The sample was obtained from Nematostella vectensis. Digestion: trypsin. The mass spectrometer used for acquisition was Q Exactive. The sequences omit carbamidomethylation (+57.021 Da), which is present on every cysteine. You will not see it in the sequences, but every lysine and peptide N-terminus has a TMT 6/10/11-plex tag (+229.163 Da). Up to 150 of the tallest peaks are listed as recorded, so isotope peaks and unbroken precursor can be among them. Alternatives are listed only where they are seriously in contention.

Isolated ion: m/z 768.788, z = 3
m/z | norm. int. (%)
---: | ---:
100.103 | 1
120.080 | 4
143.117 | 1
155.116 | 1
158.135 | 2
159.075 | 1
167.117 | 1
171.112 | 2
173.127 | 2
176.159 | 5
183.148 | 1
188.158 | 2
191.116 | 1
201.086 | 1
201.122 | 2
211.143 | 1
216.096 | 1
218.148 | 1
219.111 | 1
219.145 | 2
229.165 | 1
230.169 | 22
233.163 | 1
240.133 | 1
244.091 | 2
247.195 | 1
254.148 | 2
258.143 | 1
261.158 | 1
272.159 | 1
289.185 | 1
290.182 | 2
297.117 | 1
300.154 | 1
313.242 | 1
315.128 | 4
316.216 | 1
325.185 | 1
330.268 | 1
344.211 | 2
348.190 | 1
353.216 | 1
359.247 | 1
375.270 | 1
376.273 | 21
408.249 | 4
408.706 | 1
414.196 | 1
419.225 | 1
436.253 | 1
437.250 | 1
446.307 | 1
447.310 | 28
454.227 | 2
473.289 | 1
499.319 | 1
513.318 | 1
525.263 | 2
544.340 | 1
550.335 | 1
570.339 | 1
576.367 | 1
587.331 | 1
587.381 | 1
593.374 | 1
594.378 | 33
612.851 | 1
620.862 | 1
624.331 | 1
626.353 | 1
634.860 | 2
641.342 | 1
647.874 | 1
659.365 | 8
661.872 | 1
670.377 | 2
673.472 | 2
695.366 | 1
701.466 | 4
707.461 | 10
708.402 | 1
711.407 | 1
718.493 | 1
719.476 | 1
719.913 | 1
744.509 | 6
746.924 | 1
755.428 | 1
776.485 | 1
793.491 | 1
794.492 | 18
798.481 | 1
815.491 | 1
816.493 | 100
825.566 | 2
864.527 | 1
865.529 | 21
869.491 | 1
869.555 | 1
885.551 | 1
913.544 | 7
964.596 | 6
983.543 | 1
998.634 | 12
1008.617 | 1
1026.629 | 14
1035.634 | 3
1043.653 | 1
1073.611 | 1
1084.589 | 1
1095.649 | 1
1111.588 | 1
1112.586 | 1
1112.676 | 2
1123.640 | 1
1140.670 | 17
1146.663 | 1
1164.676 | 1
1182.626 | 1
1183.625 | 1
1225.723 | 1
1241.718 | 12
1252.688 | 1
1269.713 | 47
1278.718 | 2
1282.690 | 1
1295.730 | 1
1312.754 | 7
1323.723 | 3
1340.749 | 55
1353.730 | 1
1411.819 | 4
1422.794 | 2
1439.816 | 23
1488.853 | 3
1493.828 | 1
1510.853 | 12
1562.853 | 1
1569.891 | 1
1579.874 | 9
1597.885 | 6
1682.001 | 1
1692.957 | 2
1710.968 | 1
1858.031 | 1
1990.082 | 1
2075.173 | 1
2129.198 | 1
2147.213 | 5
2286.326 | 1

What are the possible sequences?
NKDPINEAVASLFAK - 99%

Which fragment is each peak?
120.080 = imm(F), 143.117 = internal AV-CO, 159.075 = internal AS, 171.112 = internal AV, 173.127 = internal SL-CO, 183.148 = internal PI-CO, 191.116 = internal FA-CO, 201.086 = internal EA, 201.122 = internal SL, 211.143 = internal PI, 216.096 = internal NE-CO, 219.111 = internal FA, 230.169 = tag ion, 233.163 = internal LF-CO, 240.133 = internal VAS-H2O, 244.091 = internal NE, 254.148 = internal ASL-H2O, 258.143 = internal VAS, 261.158 = internal LF, 272.159 = internal ASL, 297.117 = internal NEA-H2O, 300.154 = internal EAV, 315.128 = internal NEA, 316.216 = a1, 325.185 = internal PIN, 344.211 = b1, 348.190 = internal SLF, 359.247 = y1-NH3, 376.273 = y1, 414.196 = internal NEAV, 419.225 = internal ASLF, 447.310 = y2, 454.227 = internal PINE, 473.289 = internal KD, 525.263 = internal PINEA, 570.339 = internal KDP, 576.367 = y3-H2O, 594.378 = y3, 624.331 = internal PINEAV, 626.353 = b7-H2O²⁺, 661.872 = b8-H2O²⁺, 673.472 = a2, 701.466 = b2, 707.461 = y4, 711.407 = b9-H2O²⁺, 746.924 = b10-H2O²⁺, 776.485 = y5-H2O, 794.492 = y5, 798.481 = b3-H2O, 816.493 = b3, 865.529 = y6, 885.551 = a4, 913.544 = b4, 964.596 = y7, 998.634 = a5, 1008.617 = b5-H2O, 1026.629 = b5, 1035.634 = y8, 1112.676 = a6, 1123.640 = b6-NH3, 1140.670 = b6, 1146.663 = y9-H2O, 1164.676 = y9, 1241.718 = a7, 1252.688 = b7-NH3, 1269.713 = b7, 1278.718 = y10, 1312.754 = a8, 1323.723 = b8-NH3, 1340.749 = b8, 1411.819 = a9, 1422.794 = b9-NH3, 1439.816 = b9, 1488.853 = y12, 1493.828 = b10-NH3, 1510.853 = b10, 1569.891 = a11, 1579.874 = b11-H2O, 1597.885 = b11, 1692.957 = b12-H2O, 1710.968 = b12, 1858.031 = b13